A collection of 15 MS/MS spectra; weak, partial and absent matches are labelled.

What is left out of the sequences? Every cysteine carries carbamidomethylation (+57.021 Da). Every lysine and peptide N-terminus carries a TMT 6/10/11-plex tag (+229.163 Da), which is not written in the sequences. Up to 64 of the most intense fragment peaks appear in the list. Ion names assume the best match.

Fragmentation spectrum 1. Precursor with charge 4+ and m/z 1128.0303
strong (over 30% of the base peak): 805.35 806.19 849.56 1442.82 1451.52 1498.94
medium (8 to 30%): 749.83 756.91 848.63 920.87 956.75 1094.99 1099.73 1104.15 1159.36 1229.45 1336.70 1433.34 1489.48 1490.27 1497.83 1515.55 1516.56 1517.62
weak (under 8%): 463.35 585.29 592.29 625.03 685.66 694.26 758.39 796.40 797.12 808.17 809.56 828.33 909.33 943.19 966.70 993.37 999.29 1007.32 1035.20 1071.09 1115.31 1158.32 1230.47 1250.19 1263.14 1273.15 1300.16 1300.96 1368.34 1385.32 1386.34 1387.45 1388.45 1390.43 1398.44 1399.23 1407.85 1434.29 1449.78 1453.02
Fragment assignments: [(463.35, "y2 +SK"), (592.29, "y3 +E"), (808.17, "y5 +SE"), (909.33, "y6 +T"), (756.91, "y11++"), (805.35, "y12++ +P"), (848.63, "y13++ +S"), (956.75, "y15++ +SQ"), (1497.83, "y25++"), (585.29, "b3 +NIQ"), (828.33, "b5 +QD"), (1158.32, "b8 +NSE"), (1229.45, "b9 +A"), (1387.45, "b11 +GT"), (1515.55, "b12 +Q"), (1498.94, "b26++"), (1388.45, "b11 isotope")]
Proposed sequence: NIQQDNSEAGTQPQVQTDGQQTSQSPPS[Phospho]PELTSEESK (fairly confident)
Monoisotopic mass: 4508.0870 Da
Intensity explained: 34%
Order not shown by the fragments: N1-Q3, Q4-D5, N6-E8, G10-T11, P13-T22, S23-Q24, P27-L31, S33-E34, S36-K37

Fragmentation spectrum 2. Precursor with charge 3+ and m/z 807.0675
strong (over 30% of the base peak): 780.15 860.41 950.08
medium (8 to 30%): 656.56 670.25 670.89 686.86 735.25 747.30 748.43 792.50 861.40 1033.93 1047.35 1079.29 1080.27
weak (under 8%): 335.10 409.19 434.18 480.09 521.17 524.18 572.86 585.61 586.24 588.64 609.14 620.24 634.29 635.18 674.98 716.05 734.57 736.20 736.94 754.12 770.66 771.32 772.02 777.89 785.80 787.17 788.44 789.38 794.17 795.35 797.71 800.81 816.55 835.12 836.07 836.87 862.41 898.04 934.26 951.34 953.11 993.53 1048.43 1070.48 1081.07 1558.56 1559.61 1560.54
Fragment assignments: [(335.10, "y2 +CR"), (434.18, "y3 +V"), (521.17, "y4 +S"), (620.24, "y5 +V"), (686.86, "y14++"), (634.29, "b4"), (934.26, "b7 +GGW"), (1047.35, "b8 +L"), (950.08, "b18++"), (993.53, "b19++ +S"), (670.25, "b12-H2O++"), (1033.93, "b20-H2O++"), (635.18, "b4 isotope"), (1048.43, "b8 isotope")]
Proposed sequence: DDSSGGWLPVGGGGLSQVSVCR (fairly confident)
Monoisotopic mass: 2418.1801 Da
Intensity explained: 23%
Order not shown by the fragments: D1-S4, G5-W7, P9-Q17, C21-R22

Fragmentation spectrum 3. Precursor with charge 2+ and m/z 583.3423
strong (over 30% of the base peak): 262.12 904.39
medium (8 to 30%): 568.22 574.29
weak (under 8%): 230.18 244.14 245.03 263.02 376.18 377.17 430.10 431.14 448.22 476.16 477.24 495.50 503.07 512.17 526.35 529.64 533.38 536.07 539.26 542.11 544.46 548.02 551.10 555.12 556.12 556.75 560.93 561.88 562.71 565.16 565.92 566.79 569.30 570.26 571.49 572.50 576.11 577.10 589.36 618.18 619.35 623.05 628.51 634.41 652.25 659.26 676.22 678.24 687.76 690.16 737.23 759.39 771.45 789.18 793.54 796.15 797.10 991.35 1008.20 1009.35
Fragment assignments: [(262.12, "y2 +SR"), (577.10, "y5 +SLD"), (690.16, "y6 +L"), (476.16, "b2 +FV"), (589.36, "b3 +L"), (676.22, "b4 +S"), (904.39, "b6 +LD"), (245.03, "y2-NH3"), (574.29, "precursor-H2O++"), (477.24, "b2 isotope")]
Proposed sequence: FVLSLDSR (confident)
Monoisotopic mass: 1164.6706 Da
Intensity explained: 61%
Order not shown by the fragments: F1-V2, L5-D6, S7-R8

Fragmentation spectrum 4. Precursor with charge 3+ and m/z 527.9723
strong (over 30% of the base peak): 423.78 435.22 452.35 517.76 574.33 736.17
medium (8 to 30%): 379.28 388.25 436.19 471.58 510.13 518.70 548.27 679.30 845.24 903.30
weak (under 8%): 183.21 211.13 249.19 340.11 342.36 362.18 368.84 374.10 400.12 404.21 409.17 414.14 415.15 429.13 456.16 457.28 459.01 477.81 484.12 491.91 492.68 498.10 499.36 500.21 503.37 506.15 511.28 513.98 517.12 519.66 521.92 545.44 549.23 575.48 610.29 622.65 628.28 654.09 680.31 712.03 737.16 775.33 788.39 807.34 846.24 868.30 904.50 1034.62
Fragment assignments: [(435.22, "y3 +PYR"), (548.27, "y4 +I"), (679.30, "y5 +M"), (340.11, "y5++"), (736.17, "y6 +G"), (368.84, "y6++"), (807.34, "y7 +A"), (404.21, "y7++"), (477.81, "y8++ +F"), (414.14, "b2 +AL"), (628.28, "b4 +IT"), (775.33, "b5 +F"), (388.25, "b5++"), (423.78, "b6++ +A"), (903.30, "b7 +G"), (452.35, "b7++"), (1034.62, "b8 +M"), (517.76, "b8++"), (574.33, "b9++ +I"), (499.36, "a3"), (436.19, "y3 isotope"), (549.23, "y4 isotope"), (680.31, "y5 isotope"), (737.16, "y6 isotope"), (904.50, "b7 isotope")]
Proposed sequence: ALITFAGMIPYR (confident)
Monoisotopic mass: 1580.8952 Da
Intensity explained: 76%
Order not shown by the fragments: A1-L2, I3-T4, P10-R12

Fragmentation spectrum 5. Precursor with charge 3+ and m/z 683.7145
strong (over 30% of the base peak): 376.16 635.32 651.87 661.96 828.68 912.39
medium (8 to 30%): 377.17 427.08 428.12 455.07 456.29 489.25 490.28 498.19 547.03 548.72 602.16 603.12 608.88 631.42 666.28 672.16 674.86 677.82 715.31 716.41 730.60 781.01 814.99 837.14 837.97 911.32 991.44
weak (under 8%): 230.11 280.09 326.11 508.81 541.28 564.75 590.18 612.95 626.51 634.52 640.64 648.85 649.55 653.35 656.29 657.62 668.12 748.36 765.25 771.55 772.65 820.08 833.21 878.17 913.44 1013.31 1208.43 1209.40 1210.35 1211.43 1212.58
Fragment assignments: [(376.16, "y1 +K"), (489.25, "y2 +L"), (716.41, "y11++"), (608.88, "b9++"), (666.28, "b10++ +N"), (730.60, "b11++ +E"), (781.01, "b12++ +T"), (828.68, "b13-H2O++"), (837.14, "y13-H2O++ or b13++"), (677.82, "precursor-H2O+++"), (377.17, "y1 isotope"), (490.28, "y2 isotope")]
Proposed sequence: EQMIALTEANETLK (fairly confident)
Monoisotopic mass: 2048.1229 Da
Intensity explained: 27%
Order not shown by the fragments: E1-M3, I4-A9

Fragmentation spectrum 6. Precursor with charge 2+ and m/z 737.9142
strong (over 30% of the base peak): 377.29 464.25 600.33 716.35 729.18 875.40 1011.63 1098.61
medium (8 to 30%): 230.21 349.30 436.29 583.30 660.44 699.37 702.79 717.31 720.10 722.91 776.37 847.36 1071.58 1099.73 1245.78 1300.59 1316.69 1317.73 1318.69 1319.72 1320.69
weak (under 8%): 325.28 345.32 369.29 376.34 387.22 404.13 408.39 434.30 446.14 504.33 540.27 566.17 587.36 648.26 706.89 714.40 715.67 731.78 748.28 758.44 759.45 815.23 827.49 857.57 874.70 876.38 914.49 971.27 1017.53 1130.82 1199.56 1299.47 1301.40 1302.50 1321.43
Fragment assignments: [(404.13, "y3 +QTR"), (600.33, "y5 +PV"), (699.37, "y6 +V"), (827.49, "y7 +Q"), (914.49, "y8 +S"), (1011.63, "y9 +P"), (1098.61, "y10 +S"), (377.29, "b1 +F"), (464.25, "b2 +S"), (648.26, "b4 +PS"), (776.37, "b5 +Q"), (875.40, "b6 +V"), (1071.58, "b8 +PV"), (1199.56, "b9 +Q"), (1300.59, "b10 +T"), (387.22, "y3-NH3"), (583.30, "y5-NH3"), (446.14, "b2-H2O"), (758.44, "b5-H2O"), (759.45, "b5-NH3"), (857.57, "b6-H2O"), (349.30, "a1"), (436.29, "a2"), (729.18, "precursor-H2O++"), (876.38, "b6 isotope"), (1099.73, "y10 isotope"), (1301.40, "b10 isotope")]
Proposed sequence: FSPSQVPVQTR (confident)
Monoisotopic mass: 1473.8143 Da
Intensity explained: 62%
Order not shown by the fragments: P7-V8

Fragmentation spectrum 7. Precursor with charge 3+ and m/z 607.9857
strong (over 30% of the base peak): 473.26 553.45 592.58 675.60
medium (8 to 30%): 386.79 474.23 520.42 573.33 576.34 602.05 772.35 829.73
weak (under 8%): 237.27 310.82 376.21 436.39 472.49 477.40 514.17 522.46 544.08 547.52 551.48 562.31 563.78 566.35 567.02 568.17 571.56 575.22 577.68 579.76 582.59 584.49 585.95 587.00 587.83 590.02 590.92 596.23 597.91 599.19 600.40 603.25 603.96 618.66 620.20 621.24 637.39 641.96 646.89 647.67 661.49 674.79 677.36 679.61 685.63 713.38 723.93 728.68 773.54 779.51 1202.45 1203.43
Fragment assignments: [(376.21, "y1 +K"), (473.26, "y2 +P"), (237.27, "y2++"), (677.36, "y4 +GF"), (573.33, "b8++"), (675.60, "b10++ +GF"), (592.58, "b9-H2O++")]
Proposed sequence: GTNYYSETGFPK (fairly confident)
Monoisotopic mass: 1820.9351 Da
Intensity explained: 43%
Order not shown by the fragments: G1-T8, G9-F10

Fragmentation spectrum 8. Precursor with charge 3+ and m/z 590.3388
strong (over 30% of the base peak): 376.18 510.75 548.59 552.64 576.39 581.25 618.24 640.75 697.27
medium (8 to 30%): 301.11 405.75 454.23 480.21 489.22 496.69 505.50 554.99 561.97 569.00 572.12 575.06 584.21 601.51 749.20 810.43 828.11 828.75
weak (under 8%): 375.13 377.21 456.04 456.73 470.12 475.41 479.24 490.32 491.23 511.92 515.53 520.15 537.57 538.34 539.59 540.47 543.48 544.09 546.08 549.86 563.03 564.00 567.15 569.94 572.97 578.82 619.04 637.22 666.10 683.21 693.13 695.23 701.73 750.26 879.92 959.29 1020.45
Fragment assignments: [(376.18, "y1 +K"), (489.22, "y2 +L"), (618.24, "y3 +E"), (749.20, "y4 +M"), (375.13, "y4++"), (480.21, "y6++ +PL"), (701.73, "y10++"), (695.23, "b4"), (810.43, "b5 +D"), (405.75, "b5++"), (454.23, "b6++ +P"), (1020.45, "b7 +L"), (510.75, "b7++"), (576.39, "b8++ +M"), (640.75, "b9++ +E"), (697.27, "b10++ +L"), (584.21, "precursor-H2O+++"), (377.21, "y1 isotope"), (490.32, "y2 isotope"), (619.04, "y3 isotope"), (750.26, "y4 isotope")]
Proposed sequence: HTVQDPLMELK (confident)
Monoisotopic mass: 1767.9959 Da
Intensity explained: 59%
Order not shown by the fragments: T2-Q4

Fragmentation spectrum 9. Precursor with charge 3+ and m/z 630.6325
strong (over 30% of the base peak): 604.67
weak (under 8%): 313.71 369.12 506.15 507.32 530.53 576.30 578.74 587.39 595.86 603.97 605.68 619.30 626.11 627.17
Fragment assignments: [(626.11, "y5"), (576.30, "b8++"), (627.17, "y5 isotope")]
Proposed sequence: NTDPGYNCLPCPPR (tentative)

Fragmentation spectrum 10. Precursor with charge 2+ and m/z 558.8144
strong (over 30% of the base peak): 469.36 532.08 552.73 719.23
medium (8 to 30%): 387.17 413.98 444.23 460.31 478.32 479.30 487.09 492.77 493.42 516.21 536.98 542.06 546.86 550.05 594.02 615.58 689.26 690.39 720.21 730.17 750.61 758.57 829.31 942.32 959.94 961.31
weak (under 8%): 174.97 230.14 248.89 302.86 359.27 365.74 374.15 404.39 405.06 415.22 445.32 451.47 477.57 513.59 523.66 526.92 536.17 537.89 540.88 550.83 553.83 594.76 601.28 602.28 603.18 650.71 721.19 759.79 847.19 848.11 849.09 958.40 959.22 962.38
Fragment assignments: [(174.97, "y1 +R"), (387.17, "y3 +VI"), (516.21, "y4 +E"), (359.27, "b1 +E"), (487.09, "b2 +Q"), (601.28, "b3 +N"), (730.17, "b4 +E"), (829.31, "b5 +V"), (942.32, "b6 +I"), (469.36, "b2-H2O"), (550.05, "precursor-H2O++")]
Proposed sequence: EQNEVIR (fairly confident)
Monoisotopic mass: 1115.6138 Da
Intensity explained: 26%
Order not shown by the fragments: none

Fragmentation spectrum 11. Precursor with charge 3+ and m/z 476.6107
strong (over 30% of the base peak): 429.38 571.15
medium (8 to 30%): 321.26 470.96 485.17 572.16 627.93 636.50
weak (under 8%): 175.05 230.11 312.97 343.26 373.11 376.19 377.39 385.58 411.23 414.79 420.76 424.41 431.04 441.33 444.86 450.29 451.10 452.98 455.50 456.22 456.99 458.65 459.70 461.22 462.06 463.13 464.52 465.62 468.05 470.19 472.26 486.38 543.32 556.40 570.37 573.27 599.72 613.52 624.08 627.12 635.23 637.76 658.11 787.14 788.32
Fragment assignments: [(485.17, "y4"), (321.26, "y5++ +R"), (429.38, "y7++ +SE"), (456.22, "b2 +LL"), (571.15, "b3 +D"), (472.26, "b6++ +SER"), (570.37, "b8++ +PV"), (470.96, "precursor-H2O+++"), (572.16, "b3 isotope")]
Proposed sequence: LLDSERPVNR (confident)
Monoisotopic mass: 1426.8095 Da
Intensity explained: 62%
Order not shown by the fragments: L1-L2, S4-E5, P7-V8, N9-R10

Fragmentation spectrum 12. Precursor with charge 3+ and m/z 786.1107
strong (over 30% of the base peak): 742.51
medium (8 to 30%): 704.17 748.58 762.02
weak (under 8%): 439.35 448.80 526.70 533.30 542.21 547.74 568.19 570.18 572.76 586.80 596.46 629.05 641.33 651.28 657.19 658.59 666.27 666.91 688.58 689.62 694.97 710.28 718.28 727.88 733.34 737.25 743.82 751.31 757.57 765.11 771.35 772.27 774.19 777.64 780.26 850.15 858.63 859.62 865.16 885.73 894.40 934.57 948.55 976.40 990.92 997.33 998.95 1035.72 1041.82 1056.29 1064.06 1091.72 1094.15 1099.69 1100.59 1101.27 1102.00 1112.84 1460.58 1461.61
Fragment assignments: [(1035.72, "y20++"), (448.80, "b7++"), (694.97, "b12++"), (858.63, "b15++ +PTE"), (704.17, "b19+++"), (742.51, "b20+++ +D"), (780.26, "precursor-H2O+++")]
Proposed sequence: GPASPTRPAAPRPTEAPLLDL (confident)
Monoisotopic mass: 2355.3113 Da
Intensity explained: 47%
Order not shown by the fragments: P2-R7, P8-R12, P13-E15, A16-L19

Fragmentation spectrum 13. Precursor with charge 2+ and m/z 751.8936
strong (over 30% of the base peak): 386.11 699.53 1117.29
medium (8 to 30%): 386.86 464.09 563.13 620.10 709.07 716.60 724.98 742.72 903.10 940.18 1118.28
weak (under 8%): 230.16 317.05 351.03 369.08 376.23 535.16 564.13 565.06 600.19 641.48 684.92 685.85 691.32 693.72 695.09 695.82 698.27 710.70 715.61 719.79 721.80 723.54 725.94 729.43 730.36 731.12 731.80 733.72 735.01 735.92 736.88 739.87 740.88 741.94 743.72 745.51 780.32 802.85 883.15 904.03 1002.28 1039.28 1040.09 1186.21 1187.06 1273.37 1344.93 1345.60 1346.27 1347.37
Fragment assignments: [(386.11, "y4"), (600.19, "y6 +VD"), (883.15, "y9 +PGE"), (940.18, "y10 +G"), (1039.28, "y11 +V"), (317.05, "b1 +S"), (464.09, "b2 +F"), (563.13, "b3 +V"), (620.10, "b4 +G"), (903.10, "b7 +PGE"), (1002.28, "b8 +V"), (1117.29, "b9 +D"), (535.16, "a3"), (742.72, "precursor-H2O++"), (564.13, "b3 isotope"), (904.03, "b7 isotope"), (1040.09, "y11 isotope"), (1118.28, "b9 isotope")]
Proposed sequence: SFVGPGEVDGPGR (confident)
Monoisotopic mass: 1501.7728 Da
Intensity explained: 59%
Order not shown by the fragments: P5-E7, G10-R13

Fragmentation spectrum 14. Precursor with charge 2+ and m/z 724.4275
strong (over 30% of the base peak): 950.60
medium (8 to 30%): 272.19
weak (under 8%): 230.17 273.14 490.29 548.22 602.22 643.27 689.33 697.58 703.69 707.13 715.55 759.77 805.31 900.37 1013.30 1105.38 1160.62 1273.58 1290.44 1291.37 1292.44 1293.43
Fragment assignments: [(548.22, "y4"), (1105.38, "y9"), (643.27, "b4"), (900.37, "b6 +QE"), (1160.62, "b8 +LF"), (1273.58, "b9 +L"), (715.55, "precursor-H2O++")]
Proposed sequence: LSNVQELFLR (fairly confident)
Monoisotopic mass: 1446.8398 Da
Intensity explained: 15%
Order not shown by the fragments: S2-V4, Q5-E6, L7-F8

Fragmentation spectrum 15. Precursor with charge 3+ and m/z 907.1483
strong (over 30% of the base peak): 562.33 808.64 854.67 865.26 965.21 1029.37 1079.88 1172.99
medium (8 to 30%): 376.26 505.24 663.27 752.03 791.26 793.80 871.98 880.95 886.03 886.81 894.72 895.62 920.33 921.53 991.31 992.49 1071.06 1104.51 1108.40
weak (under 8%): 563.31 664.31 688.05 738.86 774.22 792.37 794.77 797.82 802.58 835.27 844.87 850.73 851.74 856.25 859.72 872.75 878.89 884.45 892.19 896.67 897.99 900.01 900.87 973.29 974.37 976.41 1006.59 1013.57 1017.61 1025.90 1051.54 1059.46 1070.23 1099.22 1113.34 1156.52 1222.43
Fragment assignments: [(376.26, "y1 +K"), (505.24, "y2 +E"), (562.33, "y3 +G"), (663.27, "y4 +T"), (791.26, "y5 +Q"), (920.33, "y6 +E"), (1104.51, "y8 +IA"), (1013.57, "b7"), (752.03, "b11++"), (808.64, "b12++ +L"), (865.26, "b13++ +I"), (965.21, "b15++ +AE"), (1029.37, "b16++ +Q"), (1079.88, "b17++ +T"), (1108.40, "b18++ +G"), (1172.99, "b19++ +E"), (880.95, "y14-NH3++ or y14-H2O++"), (991.31, "y7 or y16++"), (563.31, "y3 isotope"), (664.31, "y4 isotope"), (792.37, "y5 isotope")]
Proposed sequence: IHEEFGAVFDQLIAEQTGEK (confident)
Monoisotopic mass: 2718.4270 Da
Intensity explained: 66%
Order not shown by the fragments: I1-A7, V8-Q11

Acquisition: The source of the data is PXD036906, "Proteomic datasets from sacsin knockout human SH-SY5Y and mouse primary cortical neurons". Origin (species): Mus musculus. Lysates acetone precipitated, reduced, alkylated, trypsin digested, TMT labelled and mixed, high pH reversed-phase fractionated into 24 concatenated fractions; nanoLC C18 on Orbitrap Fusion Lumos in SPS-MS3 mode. The protease used was trypsin. Fragmentation mode: CID. Expect fragment mass errors of up to 0.5 m/z.